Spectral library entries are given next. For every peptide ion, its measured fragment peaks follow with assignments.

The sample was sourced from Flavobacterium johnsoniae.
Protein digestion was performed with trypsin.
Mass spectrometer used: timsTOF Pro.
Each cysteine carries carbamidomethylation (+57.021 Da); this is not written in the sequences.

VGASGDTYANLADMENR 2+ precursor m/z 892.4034
487.21	10	b(6)
549.24	29	y(4)
556.12	11	?
577.27	14	?
582.19	10	?
588.27	60	b(7)
625.65	11	?
664.27	19	y(5)
666.27	21	?
672.35	14	?
676.31	12	?
708.23	11	?
723.33	16	a(8)
730.85	24	?
733.32	14	b(8)-18
735.31	89	y(6)
751.32	24	b(8)
772.41	12	?
806.35	19	?
814.35	12	y(15)^2
848.39	34	y(7)
861.92	46	?
870.73	10	?
883.39	18	precursor-18^2
883.91	31	?
884.40	63	?
894.37	11	?
894.91	34	?
936.43	10	?
962.43	36	y(8)
1010.49	11	?
1033.48	43	y(9)
1043.49	10	?
1049.48	13	b(11)
1100.38	21	?
1120.52	15	b(12)
1196.55	16	y(10)
1458.68	16	?
1469.63	22	y(13)
1580.61	14	?
1685.81	33	?
1783.79	999	precursor
1797.79	12	?
Assignment confidence: 99%